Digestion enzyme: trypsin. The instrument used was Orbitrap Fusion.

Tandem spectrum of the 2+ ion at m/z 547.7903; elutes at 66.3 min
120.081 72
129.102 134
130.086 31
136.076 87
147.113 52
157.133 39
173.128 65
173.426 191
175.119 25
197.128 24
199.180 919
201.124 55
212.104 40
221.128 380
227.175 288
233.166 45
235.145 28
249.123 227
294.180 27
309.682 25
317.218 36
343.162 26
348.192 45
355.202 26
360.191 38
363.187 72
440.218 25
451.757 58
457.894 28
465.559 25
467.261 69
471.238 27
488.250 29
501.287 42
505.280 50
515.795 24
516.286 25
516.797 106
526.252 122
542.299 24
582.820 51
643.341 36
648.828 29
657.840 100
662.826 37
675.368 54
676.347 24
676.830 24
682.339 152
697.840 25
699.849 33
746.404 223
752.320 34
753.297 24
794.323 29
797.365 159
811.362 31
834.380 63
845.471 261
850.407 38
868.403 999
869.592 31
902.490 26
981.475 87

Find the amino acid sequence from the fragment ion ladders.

Converting the precursor at m/z 547.7903 (2+) to neutral mass gives 1093.566 Da.

From a start of water plus a proton (19.018), the y ions read from the C-terminal end:
y1 147.113: +128.095 = K
y3 363.187: +216.074 = maybe C + L/I, or D + T, or E + S; order not shown
y4 526.252: +163.065 = Y
y? 682.339: +156.087 = maybe R, or G + V; order not shown
y? 797.365: +115.026 = D
y? 868.403: +71.038 = A
Intact peptide (MH+) less the final y ion: 226.17 = maybe L/I + L/I

Reading, N- to C-terminus: [226.17 Da]AD[156.087 Da]Y[216.074 Da]K (unresolved stretches are given as masses).

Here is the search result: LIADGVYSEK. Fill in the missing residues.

The gap of 226.17 is LI, calculated 226.168.
The gap of 156.087 is GV, calculated 156.090.
The gap of 216.074 is SE, calculated 216.075.
Calculated mass 1093.566 Da; observed 1093.566 Da.

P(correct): 0.99
Annotated peaks: y1 +K at 147.113, y3 +SE at 363.187, y4 +Y at 526.252, y6 +GV at 682.339, y7 +D at 797.365, y8 +A at 868.403, b2 +LI at 227.175, y1-H2O at 129.102, y1-NH3 at 130.086, a2 at 199.180, internal ADGV at 343.162, Imm-Y at 136.076
Probably co-isolated: TFVAQTEGLK [z=2] - b2 at 249.123, y3 at 317.218, b3 at 348.192, y6 at 675.368, y7 at 746.404, y8 at 845.471